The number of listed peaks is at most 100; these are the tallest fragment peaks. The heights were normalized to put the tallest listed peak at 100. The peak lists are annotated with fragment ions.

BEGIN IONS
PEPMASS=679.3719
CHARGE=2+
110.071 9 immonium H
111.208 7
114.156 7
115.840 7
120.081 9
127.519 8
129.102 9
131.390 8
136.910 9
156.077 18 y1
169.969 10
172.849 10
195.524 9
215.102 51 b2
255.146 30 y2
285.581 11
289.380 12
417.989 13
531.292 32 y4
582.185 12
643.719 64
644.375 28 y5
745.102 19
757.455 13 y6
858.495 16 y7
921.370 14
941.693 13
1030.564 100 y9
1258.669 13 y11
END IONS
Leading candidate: VDIGDTIIYLVH
Match confidence: near certain
Mods: none
Formula: C63H100N14O19
Calculated monoisotopic mass: 1356.7289 Da
Precursor error: +0.2 ppm
Share of listed intensity explained: 55%
Cleavages seen: 9 of 11
Observed mass: 1356.729 Da
Order not fixed by the main ion series: G4-D5, Y9-L10

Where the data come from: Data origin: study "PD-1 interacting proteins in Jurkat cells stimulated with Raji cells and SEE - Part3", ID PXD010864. Organism: Homo sapiens. The sample: strain: Jurkat T cells with Raji B cells; material: cell lysate; extract: Strep-Tactin affinity purification of PD-1 complexes. Digestion enzyme: trypsin. These spectra were measured on Orbitrap Fusion Lumos. Multiply charged fragments may be listed at their singly charged m/z, since the data were charge-deconvoluted.